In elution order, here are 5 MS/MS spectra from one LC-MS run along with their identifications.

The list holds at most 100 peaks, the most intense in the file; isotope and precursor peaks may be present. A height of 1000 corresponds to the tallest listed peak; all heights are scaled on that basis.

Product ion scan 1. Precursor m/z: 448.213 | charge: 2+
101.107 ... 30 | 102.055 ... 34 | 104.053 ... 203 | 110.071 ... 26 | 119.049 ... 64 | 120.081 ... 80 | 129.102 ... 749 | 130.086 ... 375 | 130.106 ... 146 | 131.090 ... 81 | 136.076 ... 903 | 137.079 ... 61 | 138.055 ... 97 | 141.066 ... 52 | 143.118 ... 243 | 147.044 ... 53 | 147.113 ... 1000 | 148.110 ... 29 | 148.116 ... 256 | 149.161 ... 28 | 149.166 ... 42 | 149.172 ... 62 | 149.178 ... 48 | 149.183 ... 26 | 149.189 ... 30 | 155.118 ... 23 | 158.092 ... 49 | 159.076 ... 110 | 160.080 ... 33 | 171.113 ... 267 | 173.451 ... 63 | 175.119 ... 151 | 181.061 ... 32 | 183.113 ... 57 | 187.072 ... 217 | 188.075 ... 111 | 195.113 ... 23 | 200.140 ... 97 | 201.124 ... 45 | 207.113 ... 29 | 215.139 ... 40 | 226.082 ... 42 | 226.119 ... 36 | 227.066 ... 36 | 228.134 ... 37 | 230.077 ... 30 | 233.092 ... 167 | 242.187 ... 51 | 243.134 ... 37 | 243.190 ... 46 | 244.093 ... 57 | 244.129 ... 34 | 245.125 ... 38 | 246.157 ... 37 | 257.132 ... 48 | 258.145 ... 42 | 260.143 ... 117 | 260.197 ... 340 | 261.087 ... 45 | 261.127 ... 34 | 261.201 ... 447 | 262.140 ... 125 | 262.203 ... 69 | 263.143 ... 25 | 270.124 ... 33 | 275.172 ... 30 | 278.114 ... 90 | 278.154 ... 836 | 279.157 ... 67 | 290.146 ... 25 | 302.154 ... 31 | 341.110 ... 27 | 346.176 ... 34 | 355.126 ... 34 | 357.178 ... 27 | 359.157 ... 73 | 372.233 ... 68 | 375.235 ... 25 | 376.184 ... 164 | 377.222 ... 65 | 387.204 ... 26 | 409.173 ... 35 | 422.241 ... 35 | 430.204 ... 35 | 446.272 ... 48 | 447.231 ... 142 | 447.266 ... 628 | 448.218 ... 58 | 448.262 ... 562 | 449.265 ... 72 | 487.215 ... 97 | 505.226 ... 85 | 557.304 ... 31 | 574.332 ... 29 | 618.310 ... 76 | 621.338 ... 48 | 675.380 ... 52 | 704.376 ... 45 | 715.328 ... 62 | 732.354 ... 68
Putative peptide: YNIENDK (prob. 0.99)
Protein: Aspartate--ammonia ligase (asnA, P58824)
Annotated peaks: 101.107 immonium K, 102.055 immonium E, 129.102 y1-18, 130.086 y1-17, 130.106 y1-18 iso1, 131.090 y1-17 iso1, 136.076 immonium Y, 137.079 immonium Y iso1, 147.113 y1, 148.116 y1 iso1, 244.129 y2-18, 261.087 b2-17, 262.140 y2, 263.143 y2 iso1, 278.114 b2, 357.178 internal-NIE, 359.157 y3-17, 376.184 y3, 487.215 y4-18, 505.226 y4, 618.310 y5, 715.328 y6-17, 732.354 y6

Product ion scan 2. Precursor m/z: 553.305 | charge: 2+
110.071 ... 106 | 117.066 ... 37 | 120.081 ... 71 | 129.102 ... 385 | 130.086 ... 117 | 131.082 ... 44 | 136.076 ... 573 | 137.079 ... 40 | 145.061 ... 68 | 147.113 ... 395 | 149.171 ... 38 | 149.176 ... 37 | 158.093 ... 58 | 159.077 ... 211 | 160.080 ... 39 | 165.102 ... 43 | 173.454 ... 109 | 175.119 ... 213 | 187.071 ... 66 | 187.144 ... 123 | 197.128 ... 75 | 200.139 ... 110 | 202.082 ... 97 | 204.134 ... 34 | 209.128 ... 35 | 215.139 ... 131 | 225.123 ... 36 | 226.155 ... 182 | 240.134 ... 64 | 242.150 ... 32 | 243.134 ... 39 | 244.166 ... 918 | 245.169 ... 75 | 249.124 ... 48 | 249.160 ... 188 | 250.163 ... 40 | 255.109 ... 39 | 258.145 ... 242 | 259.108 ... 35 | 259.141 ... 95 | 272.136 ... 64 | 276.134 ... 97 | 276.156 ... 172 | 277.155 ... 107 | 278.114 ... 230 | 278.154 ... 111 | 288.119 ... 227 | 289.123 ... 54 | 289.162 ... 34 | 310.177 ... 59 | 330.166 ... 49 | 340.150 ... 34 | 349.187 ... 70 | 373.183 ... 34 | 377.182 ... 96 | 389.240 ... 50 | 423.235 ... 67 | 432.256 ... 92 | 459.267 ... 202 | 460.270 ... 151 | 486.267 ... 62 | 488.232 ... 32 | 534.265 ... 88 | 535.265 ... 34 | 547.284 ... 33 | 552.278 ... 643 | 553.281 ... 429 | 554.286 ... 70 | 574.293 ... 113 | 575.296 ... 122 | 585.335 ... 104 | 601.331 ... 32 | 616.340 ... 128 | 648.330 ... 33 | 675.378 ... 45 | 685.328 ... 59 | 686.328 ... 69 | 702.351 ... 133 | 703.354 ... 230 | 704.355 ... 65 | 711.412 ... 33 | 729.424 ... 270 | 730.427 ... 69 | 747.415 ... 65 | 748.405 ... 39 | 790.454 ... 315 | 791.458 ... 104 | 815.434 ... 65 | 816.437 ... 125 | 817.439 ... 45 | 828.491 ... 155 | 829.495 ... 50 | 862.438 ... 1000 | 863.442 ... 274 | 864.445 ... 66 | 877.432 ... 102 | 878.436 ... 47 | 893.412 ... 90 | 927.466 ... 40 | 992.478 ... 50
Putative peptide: GGYVLTRDPK (prob. 0.99)
Protein: Transcriptional regulator, Rrf2 family (HMPREF0397_1568, D5RED3)
Annotated peaks: 129.102 y1-18, 130.086 y1-17, 136.076 immonium Y, 137.079 immonium Y iso1, 147.113 y1, 226.155 y2-18, 244.166 y2, 245.169 y2 iso1, 278.114 b3, 349.187 a4, 373.183 internal-TRD, 377.182 b4, 486.267 internal-LTRD, 616.340 y5, 711.412 y6-18, 729.424 y6, 730.427 y6 iso1, 747.415 b7, 828.491 y7, 829.495 y7 iso1, 862.438 b8, 863.442 b8 iso1, 864.445 b8 iso2
Another precursor seems to contribute: TGEIQDGINR (2+), giving 159.077 b2, 175.119 y1, 288.119 b3, 289.162 y2, 459.267 y4, 574.293 y5, 702.351 y6, 815.434 y7

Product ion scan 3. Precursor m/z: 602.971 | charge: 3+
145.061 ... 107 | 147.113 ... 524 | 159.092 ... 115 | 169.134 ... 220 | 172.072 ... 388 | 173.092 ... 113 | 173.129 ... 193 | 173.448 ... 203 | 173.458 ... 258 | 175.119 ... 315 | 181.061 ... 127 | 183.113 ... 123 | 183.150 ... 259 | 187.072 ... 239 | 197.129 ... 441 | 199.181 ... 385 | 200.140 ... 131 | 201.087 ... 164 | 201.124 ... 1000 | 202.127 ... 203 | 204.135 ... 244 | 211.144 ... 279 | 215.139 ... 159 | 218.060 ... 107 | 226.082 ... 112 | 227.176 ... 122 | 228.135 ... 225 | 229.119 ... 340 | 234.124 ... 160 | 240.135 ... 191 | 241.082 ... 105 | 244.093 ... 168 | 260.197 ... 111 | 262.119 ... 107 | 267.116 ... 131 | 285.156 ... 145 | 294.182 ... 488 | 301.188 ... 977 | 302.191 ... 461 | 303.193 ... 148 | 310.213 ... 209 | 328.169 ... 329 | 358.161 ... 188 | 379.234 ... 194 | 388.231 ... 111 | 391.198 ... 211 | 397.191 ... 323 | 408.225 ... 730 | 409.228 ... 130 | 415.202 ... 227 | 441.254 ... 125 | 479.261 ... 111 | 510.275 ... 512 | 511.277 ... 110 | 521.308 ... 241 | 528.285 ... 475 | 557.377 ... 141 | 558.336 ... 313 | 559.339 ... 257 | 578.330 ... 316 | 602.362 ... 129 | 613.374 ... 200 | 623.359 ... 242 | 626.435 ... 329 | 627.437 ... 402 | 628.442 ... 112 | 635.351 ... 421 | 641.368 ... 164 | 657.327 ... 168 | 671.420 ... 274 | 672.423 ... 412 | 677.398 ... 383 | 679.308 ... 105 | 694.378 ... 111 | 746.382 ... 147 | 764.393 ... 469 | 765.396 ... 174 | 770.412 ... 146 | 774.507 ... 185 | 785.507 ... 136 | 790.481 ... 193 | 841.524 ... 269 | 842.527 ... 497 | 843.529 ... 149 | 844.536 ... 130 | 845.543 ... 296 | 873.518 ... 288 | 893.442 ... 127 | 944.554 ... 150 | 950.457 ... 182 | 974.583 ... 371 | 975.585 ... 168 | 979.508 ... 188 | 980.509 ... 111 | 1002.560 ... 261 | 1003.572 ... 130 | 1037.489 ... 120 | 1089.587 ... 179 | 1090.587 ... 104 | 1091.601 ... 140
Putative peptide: IPVMSIESGEENINFK (prob. 0.99)
Protein: Phenylalanine--tRNA ligase beta subunit (pheT, Q8RHB5)
Annotated peaks: 147.113 y1, 183.150 a2, 211.144 b2, 294.182 y2, 310.213 b3, 328.169 internal-PVM, 391.198 y3-17, 408.225 y3, 409.228 y3 iso1, 415.202 internal-PVMS, 441.254 b4, 510.275 b5-18, 511.277 b5-18 iso1, 521.308 y4, 528.285 b5, 613.374 a6, 623.359 b6-18, 635.351 y5, 641.368 b6, 657.327 internal-PVMSIE, 746.382 y6-18, 764.393 y6, 765.396 y6 iso1, 770.412 b7, 893.442 y7, 950.457 y8, 1037.489 y9

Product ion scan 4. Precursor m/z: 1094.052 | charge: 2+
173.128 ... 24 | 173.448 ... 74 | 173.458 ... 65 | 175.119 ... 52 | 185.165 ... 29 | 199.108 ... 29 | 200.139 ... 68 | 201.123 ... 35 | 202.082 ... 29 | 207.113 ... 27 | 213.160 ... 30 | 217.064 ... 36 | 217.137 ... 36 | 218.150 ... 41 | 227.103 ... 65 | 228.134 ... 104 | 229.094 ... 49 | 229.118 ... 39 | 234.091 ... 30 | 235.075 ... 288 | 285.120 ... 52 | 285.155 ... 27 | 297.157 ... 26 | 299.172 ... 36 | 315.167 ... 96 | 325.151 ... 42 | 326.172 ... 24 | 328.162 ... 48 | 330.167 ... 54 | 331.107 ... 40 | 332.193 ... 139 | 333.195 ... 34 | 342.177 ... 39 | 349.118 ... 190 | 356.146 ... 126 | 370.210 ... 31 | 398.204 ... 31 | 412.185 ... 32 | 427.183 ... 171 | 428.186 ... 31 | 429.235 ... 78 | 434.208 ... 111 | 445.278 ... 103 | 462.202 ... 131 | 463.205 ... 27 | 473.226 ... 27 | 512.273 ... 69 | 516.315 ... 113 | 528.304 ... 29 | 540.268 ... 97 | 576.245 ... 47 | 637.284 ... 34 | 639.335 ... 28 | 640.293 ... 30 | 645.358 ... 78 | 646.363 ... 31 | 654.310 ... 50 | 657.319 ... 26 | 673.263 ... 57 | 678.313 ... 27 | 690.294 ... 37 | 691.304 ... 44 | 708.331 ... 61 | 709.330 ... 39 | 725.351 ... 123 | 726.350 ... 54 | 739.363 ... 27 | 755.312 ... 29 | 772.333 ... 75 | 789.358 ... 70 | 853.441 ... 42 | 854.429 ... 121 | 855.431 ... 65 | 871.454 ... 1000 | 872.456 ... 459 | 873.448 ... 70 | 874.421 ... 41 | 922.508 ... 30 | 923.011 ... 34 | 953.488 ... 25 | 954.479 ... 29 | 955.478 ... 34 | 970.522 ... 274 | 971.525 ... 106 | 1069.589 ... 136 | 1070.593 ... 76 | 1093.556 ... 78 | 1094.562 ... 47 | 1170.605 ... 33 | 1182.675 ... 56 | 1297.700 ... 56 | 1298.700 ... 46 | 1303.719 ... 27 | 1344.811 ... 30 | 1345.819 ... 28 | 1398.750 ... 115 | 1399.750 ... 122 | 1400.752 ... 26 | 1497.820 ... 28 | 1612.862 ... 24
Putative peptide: M[+15.9949]SNINNVTDIVVPEEALNAK (prob. 0.99)
Protein: Lipoprotein (HMPREF0397_0888, D5RCF3)
Annotated peaks: 185.165 internal-IV-28, 199.108 internal-PE-28, 200.139 y2-18, 201.123 y2-17, 202.082 internal-SN, 213.160 internal-IV, 217.064 b2-18, 218.150 y2, 227.103 internal-PE, 228.134 internal-NI, 229.094 internal-NN, 229.118 internal-DI, 235.075 b2, 285.120 b3-64, 299.172 internal-ALN, 315.167 y3-17, 326.172 internal-VPE, 328.162 internal-NNV, 330.167 internal-TDI, 331.107 b3-18, 332.193 y3, 333.195 y3 iso1, 342.177 internal-NIN, 349.118 b3, 356.146 internal-PEE, 370.210 internal-ALNA, 398.204 b4-64, 427.183 internal-PEEA, 428.186 internal-PEEA iso1, 429.235 internal-VTDI, 434.208 a4, 445.278 y4, 462.202 b4, 463.205 b4 iso1, 516.315 y5, 540.268 internal-PEEAL, 576.245 b5, 645.358 y6, 646.363 y6 iso1, 654.310 internal-PEEALN, 673.263 b6-17, 690.294 b6, 772.333 b7-17, 789.358 b7, 853.441 y8-18, 854.429 y8-17, 855.431 y8-17 iso1, 871.454 y8, 872.456 y8 iso1, 953.488 y9-17, 970.522 y9, 971.525 y9 iso1, 1069.589 y10, 1070.593 y10 iso1, 1182.675 y11, 1297.700 y12, 1298.700 y12 iso1, 1398.750 y13, 1399.750 y13 iso1, 1400.752 y13 iso2, 1497.820 y14

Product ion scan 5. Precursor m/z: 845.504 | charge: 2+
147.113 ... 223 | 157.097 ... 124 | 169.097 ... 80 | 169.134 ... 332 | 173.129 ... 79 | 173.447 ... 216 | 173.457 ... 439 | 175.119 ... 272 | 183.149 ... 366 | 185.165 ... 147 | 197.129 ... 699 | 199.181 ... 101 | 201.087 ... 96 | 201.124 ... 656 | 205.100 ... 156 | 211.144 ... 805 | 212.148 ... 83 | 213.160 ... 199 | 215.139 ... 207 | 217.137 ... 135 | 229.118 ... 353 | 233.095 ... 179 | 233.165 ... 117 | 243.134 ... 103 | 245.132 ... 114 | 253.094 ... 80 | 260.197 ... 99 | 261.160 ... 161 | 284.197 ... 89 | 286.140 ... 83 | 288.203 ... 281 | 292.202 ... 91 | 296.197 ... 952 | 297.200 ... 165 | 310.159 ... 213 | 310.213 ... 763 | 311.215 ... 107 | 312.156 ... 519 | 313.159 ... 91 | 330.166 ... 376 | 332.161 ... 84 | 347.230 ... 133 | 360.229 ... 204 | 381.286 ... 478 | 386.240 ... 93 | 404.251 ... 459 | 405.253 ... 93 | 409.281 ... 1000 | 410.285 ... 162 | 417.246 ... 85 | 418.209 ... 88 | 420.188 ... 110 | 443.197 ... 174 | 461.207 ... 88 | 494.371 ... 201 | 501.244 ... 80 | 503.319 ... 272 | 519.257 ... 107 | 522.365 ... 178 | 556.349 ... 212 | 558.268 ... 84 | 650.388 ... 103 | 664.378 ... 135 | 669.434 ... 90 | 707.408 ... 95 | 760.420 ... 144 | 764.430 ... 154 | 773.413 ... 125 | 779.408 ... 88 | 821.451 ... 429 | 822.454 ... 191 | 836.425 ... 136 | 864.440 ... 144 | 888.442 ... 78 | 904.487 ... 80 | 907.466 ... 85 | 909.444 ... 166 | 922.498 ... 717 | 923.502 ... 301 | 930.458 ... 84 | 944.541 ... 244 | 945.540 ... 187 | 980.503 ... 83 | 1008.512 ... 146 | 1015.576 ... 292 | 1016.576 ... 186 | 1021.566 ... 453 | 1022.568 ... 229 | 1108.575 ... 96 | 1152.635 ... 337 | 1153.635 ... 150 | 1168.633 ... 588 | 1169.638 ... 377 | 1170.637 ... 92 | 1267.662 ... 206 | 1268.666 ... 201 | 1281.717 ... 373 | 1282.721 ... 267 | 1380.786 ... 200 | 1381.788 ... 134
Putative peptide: LPVVLFVTGGGFVGSLK (prob. 0.99)
Protein: BD-FAE-like domain-containing protein (HMPREF0397_0856, D5RCC1)
Annotated peaks: 147.113 y1, 183.149 a2, 211.144 b2, 212.148 b2 iso1, 260.197 y2, 292.202 b3-18, 296.197 internal-PVV, 297.200 internal-PVV iso1, 310.213 b3, 311.215 b3 iso1, 347.230 y3, 360.229 internal-VLF, 381.286 a4, 386.240 y4-18, 404.251 y4, 405.253 y4 iso1, 409.281 b4, 410.285 b4 iso1, 494.371 a5, 503.319 y5, 522.365 b5, 556.349 internal-PVVLF, 650.388 y6, 669.434 b6, 707.408 y7, 764.430 y8, 821.451 y9, 822.454 y9 iso1, 904.487 y10-18, 922.498 y10, 923.502 y10 iso1, 1021.566 y11, 1022.568 y11 iso1, 1168.633 y12, 1169.638 y12 iso1, 1170.637 y12 iso2, 1281.717 y13, 1282.721 y13 iso1, 1380.786 y14, 1381.788 y14 iso1

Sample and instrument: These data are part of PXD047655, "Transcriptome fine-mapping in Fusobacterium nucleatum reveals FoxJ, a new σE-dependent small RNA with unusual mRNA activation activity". The sample was sourced from Fusobacterium nucleatum subsp. nucleatum ATCC 23726. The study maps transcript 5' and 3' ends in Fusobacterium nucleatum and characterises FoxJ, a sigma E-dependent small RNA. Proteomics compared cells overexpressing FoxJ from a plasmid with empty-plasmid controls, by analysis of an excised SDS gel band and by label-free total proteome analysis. For digestion, trypsin was used. Setup: Orbitrap Fusion, HCD.